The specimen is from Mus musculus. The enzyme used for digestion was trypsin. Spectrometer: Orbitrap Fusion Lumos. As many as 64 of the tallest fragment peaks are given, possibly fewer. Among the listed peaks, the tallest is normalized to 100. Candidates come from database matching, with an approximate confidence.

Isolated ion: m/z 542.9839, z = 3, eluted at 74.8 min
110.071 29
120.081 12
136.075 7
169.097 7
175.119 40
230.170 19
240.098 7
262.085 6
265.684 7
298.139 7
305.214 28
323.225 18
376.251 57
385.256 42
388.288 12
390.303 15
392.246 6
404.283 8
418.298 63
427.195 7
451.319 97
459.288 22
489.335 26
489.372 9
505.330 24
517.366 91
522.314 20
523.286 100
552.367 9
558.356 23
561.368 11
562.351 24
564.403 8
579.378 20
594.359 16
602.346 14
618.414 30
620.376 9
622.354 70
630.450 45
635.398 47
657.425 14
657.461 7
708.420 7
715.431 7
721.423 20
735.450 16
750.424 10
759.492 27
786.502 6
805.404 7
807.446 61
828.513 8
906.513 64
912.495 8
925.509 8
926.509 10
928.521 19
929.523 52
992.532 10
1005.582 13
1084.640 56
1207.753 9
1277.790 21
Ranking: {"[TMTpro]-AM[Oxidation]VVVGDLHPLR": "99%"}
Molecular formula: C66[13C]7H124N18[15N]2O19S; Precursor mass error: +3.1 ppm; Share of listed intensity explained: 43%; Cleavages seen: 10 of 11; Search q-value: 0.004; Taxon: Mus musculus; Measured neutral mass: 1625.930 Da
Ion assignments: 110.071 = immonium H | 175.119 = y1 | 305.214 = whole tag | 376.251 = b1 | 385.256 = y3 | 459.288 = b2-CH4SO | 522.314 = y4 | 523.286 = b2 | 558.356 = b3-CH4SO | 594.359 = a3 | 622.354 = b3 | 635.398 = y5 | 657.425 = b4-CH4SO | 721.423 = b4 | 750.424 = y6 | 807.446 = y7 | 906.513 = y8 | 992.532 = b7 | 1005.582 = y9